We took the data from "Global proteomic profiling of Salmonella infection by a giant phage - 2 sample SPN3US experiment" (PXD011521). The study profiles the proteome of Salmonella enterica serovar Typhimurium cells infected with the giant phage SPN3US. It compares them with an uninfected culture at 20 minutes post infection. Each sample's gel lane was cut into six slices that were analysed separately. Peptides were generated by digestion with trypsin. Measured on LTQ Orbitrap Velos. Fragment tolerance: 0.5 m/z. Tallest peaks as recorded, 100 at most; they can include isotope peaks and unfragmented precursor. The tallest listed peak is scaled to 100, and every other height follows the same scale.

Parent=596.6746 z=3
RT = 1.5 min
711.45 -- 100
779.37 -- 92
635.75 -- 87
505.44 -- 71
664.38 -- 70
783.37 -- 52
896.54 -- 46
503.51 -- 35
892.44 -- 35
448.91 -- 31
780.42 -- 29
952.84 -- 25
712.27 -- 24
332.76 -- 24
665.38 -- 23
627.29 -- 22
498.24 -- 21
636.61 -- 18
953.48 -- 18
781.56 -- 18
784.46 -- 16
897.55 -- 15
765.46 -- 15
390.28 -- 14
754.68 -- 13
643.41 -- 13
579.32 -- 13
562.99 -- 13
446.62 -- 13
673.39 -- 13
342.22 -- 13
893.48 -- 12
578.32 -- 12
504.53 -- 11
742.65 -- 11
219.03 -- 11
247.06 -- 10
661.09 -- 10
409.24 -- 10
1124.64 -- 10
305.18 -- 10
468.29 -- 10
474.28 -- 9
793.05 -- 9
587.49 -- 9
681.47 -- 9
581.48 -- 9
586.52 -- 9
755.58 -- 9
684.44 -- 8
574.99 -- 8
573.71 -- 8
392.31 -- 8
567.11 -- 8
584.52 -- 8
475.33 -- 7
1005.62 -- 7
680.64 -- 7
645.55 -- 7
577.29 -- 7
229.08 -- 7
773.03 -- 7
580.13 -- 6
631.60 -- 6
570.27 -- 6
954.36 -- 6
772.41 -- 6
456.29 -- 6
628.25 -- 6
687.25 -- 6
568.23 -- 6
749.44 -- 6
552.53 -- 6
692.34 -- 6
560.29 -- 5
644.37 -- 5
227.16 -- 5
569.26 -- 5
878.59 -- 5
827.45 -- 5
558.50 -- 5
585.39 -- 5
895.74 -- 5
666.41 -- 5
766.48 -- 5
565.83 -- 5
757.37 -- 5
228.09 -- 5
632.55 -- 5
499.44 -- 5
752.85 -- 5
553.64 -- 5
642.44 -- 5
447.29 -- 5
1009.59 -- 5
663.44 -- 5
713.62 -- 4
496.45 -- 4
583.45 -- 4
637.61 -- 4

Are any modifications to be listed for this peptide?
No, there is none to report.

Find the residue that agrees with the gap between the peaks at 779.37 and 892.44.
The difference is 113.07, which corresponds to leucine or isoleucine (L/I), residue mass 113.08.

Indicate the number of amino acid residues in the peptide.
It contains 17 residues.

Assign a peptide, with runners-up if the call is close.
LLASLEGVLLDPVYTGK
Conf.: high, 99%

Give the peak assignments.
227.16 (b2) | 305.18 (y3) | 332.76 (y6²⁺) | 390.28 (y7²⁺) | 392.31 (b8²⁺) | 446.62 (y8²⁺) | 448.91 (b9²⁺) | 468.29 (y4) | 498.24 (b5) | 499.44 (b5+i) | 503.51 (y9²⁺) | 505.44 (b10²⁺) | 562.99 (b11²⁺) | 581.48 (y11²⁺) | 627.29 (b6) | 628.25 (b6+i) | 661.09 (b13²⁺) | 664.38 (y6) | 665.38 (y6+i) | 684.44 (b7) | 742.65 (b14²⁺) | 765.46 (b8-H2O) | 766.48 (b8-H2O+i) | 779.37 (y7) | 780.42 (y7+i) | 783.37 (b8) | 784.46 (b8+i) | 793.05 (b15²⁺) | 892.44 (y8) | 893.48 (y8+i) | 896.54 (b9) | 897.55 (b9+i) | 1005.62 (y9) | 1009.59 (b10) | 1124.64 (b11)

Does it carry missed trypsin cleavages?
No missed sites.